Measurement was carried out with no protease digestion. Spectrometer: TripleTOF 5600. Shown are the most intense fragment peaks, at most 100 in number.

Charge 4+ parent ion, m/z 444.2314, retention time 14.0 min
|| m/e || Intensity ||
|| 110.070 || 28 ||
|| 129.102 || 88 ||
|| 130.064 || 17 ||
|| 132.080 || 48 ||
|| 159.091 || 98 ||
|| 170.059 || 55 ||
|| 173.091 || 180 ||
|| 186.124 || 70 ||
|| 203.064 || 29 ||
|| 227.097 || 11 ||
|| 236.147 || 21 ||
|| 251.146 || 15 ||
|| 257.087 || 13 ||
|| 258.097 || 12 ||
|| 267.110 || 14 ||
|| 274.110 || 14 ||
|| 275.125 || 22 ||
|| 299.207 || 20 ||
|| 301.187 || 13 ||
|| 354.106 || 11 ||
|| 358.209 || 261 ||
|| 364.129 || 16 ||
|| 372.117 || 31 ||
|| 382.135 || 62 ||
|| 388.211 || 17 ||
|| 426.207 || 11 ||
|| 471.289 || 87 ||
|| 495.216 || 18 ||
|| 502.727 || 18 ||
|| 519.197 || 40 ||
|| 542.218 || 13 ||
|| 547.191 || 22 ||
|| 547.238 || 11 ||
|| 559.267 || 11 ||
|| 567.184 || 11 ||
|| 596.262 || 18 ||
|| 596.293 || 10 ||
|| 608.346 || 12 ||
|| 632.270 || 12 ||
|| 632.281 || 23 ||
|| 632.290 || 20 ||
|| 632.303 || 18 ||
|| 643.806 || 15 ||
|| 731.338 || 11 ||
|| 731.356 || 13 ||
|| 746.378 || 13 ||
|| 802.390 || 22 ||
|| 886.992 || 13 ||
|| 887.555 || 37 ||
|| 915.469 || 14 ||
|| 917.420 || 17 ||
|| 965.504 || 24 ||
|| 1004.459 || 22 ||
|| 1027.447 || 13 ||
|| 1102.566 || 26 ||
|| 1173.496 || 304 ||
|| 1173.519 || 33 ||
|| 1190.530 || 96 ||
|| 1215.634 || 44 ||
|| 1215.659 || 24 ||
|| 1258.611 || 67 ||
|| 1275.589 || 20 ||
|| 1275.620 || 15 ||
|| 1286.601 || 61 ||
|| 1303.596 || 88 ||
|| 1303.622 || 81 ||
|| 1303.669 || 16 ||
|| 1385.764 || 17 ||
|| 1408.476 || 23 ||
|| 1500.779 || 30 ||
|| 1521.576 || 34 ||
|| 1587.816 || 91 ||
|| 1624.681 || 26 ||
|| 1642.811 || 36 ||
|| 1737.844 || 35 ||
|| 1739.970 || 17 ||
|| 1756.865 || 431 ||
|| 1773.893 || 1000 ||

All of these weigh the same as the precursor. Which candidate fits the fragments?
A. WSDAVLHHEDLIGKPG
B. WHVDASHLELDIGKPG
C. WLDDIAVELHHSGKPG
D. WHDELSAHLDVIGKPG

(A)
The b and y ions that match come to 16 for A, 7 for B, 4 for C and 7 for D.

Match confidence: confident
Annotation: 110.070 immonium H | 159.091 immonium W | 173.091 y2 | 236.147 y5^2 | 274.110 b2 | 299.207 internal-IGK | 301.187 y3 | 358.209 y4 | 364.129 internal-HED-18 | 382.135 internal-HED | 388.211 internal-LHH | 471.289 y5 | 495.216 internal-HEDL | 519.197 internal-HHED | 559.267 b5 | 608.346 y11^2 | 965.504 y9 | 1102.566 y10 | 1190.530 b10 | 1215.659 y11 | 1275.620 a11 | 1303.596 b11 | 1385.764 y13 | 1500.779 y14 | 1587.816 y15 | 1773.893 precursor